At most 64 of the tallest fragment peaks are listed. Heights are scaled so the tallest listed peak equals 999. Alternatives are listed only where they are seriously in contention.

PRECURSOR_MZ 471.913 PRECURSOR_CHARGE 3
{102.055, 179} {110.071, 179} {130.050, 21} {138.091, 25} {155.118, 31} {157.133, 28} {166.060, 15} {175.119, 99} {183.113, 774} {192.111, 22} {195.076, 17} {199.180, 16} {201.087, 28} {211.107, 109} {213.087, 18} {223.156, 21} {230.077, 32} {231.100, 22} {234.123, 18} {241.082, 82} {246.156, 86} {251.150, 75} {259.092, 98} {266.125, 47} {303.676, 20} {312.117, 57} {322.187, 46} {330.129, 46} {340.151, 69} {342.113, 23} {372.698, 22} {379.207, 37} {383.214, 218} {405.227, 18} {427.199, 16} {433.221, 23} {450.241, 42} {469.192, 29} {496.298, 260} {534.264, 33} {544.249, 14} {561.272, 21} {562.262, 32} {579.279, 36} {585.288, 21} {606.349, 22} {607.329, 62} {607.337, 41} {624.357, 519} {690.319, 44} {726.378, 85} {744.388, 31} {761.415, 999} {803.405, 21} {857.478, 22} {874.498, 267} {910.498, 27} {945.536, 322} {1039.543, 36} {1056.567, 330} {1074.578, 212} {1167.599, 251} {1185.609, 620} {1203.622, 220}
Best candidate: [-17.0265]-QVEEALHQLHAR, firm
PTMs: cyclisation to pyroglutamate on the N-terminus
Theoretical neutral mass: 1412.7161 Da
Intensity explained: 85%
Neutral mass: 1412.717 Da
Stretches of unproven order: Q1-V2
Labelled peaks:
- 761.415: y6
- 183.113: a2
- 1185.609: y10-H2O
- 624.357: y5
- 1056.567: y9-H2O
- 945.536: y8
- 874.498: y7
- 496.298: y4
- 1203.622: y10
- 383.214: y3
- 1074.578: y9
- 102.055: Imm-E
- 110.071: Imm-H
- 211.107: b2
- 175.119: y1
- 259.092: int. EE
- 246.156: y2
- 241.082: int. EE-H2O
- 251.150: int. LH
- 340.151: b3
- 607.329: y5-NH3
- 312.117: int. EEA-H2O
- 266.125: int. HQ
- 322.187: int. ALH
- 330.129: int. EEA
- 379.207: int. LHQ
- 744.388: y6-NH3
- 469.192: b4
- 201.087: int. EA
- 857.478: y7-NH3
- 192.111: y3++
- 372.698: y6-NH3++
- 223.156: int. LH-CO

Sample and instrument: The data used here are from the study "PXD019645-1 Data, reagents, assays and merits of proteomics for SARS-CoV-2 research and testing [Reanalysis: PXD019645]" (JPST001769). The protease here was trypsin. Instrument: Orbitrap Fusion Lumos.